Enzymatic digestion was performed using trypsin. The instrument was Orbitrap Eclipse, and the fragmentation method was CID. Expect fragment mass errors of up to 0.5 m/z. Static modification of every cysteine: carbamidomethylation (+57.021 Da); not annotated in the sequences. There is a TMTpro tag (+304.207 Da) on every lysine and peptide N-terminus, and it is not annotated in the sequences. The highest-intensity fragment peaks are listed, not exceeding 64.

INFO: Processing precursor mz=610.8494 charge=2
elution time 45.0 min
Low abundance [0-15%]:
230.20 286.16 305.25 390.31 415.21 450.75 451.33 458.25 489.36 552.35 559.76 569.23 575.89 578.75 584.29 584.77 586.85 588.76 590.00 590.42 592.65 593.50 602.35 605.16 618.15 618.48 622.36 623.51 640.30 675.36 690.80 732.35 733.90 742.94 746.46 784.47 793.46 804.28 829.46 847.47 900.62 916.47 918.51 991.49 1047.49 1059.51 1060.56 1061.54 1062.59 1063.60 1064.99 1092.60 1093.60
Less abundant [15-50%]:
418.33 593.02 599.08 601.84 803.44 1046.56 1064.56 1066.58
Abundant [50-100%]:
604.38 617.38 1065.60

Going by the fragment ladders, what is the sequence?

The precursor sits at m/z 610.8494 with charge 2+, so the neutral mass is 1219.684 Da.

y series from the C-terminal end, starting value H2O + H+ (19.018):
y? 617.38: +598.36 = residues not identified by this step
y? 732.35: +114.97 = D
y? 803.44: +71.09 = A
The gap from the last y ion to the whole peptide (MH+) is 417.25, which corresponds to L/I with the terminal +304.21

With a proton (1.007) as the starting point, the b ladder from the N-terminus reads:
b1 418.33: +417.32 = L/I with the terminal +304.21
b2 489.36: +71.03 = A
b3 604.38: +115.02 = D
b4 675.36: +70.98 = A
b5 746.46: +71.10 = A
b6 847.47: +101.01 = T
b7 918.51: +71.04 = A
b8 1046.56: +128.05 = Q
What remains between the final b ion and the whole peptide (MH+, less water)? 156.12 = R

The peptide that matches is IADAATAQR, with a calculated mass of 1219.685 Da. These steps cannot tell L from I.

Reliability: confident, 99%
Marked peaks: y2-NH3 = 286.16, a1 = 390.31, b1 = 418.33, y4-NH3 = 458.25, b2 = 489.36, precursor-H2O++ = 601.84, b3 = 604.38, y6 = 617.38, b4 = 675.36, y7 = 732.35, b5 = 746.46, y8 = 803.44, y8 13C = 804.28, b6-H2O = 829.46, b6 = 847.47, b7-H2O = 900.62, b7 = 918.51, b8 = 1046.56, b8 13C = 1047.49